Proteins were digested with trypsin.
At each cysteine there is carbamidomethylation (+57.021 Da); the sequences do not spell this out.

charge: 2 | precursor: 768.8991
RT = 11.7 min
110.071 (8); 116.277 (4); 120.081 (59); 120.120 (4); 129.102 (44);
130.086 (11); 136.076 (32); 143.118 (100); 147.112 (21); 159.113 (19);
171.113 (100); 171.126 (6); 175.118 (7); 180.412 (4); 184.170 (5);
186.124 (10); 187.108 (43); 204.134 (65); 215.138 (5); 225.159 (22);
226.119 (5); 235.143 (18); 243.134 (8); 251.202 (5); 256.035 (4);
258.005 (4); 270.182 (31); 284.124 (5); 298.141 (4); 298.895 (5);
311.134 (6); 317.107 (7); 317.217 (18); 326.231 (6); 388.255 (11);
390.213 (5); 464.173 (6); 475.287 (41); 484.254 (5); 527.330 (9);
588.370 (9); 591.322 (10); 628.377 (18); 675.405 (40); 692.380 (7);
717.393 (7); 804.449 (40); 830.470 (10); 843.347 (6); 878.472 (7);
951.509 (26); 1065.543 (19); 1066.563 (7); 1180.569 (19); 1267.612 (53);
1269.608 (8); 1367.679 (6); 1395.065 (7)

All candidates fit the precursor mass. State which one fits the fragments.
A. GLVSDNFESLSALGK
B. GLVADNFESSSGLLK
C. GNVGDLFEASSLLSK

Candidate A.

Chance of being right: 0.99
Assigned peaks:
147.11 → y1
204.13 → y2
317.22 → y3
388.26 → y4
475.29 → y5
588.37 → y6
675.41 → y7
804.45 → y8
951.51 → y9
1065.54 → y10
1180.57 → y11
1267.61 → y12
171.11 → b2
270.18 → b3
129.10 → y1-H2O
130.09 → y1-NH3
186.12 → y2-H2O
187.11 → y2-NH3
143.12 → a2
317.11 → int(SDN)
464.17 → int(SDNF)
120.08 → immonium F
1066.56 → y10 isotope